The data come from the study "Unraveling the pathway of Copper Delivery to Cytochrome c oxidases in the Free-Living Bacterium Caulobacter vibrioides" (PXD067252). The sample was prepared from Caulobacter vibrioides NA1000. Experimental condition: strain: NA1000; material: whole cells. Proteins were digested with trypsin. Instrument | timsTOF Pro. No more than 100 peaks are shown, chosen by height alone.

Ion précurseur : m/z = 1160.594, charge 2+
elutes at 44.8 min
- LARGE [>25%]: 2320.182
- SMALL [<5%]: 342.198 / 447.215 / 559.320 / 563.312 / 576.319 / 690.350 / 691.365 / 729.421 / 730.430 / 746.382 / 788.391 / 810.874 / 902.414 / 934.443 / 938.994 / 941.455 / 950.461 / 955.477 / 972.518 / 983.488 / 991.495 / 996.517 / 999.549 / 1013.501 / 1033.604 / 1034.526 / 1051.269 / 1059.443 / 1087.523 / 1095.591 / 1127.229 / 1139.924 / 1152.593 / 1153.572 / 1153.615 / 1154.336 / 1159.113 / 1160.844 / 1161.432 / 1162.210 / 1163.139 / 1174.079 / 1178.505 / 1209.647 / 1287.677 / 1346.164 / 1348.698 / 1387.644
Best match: GIFEKDPFVSLDQDGVGDLIR
Reliability: 0.60
Lower-ranked matches: none
Neutral mass: 2319.173 Da
Annotated peaks: 447.22 = b4 | 690.35 = b6 | 729.42 = y7 | 955.48 = y9-NH3 | 972.52 = y9 | 1087.52 = y10 | 1287.68 = y12 | 1348.70 = b12 | 2320.18 = p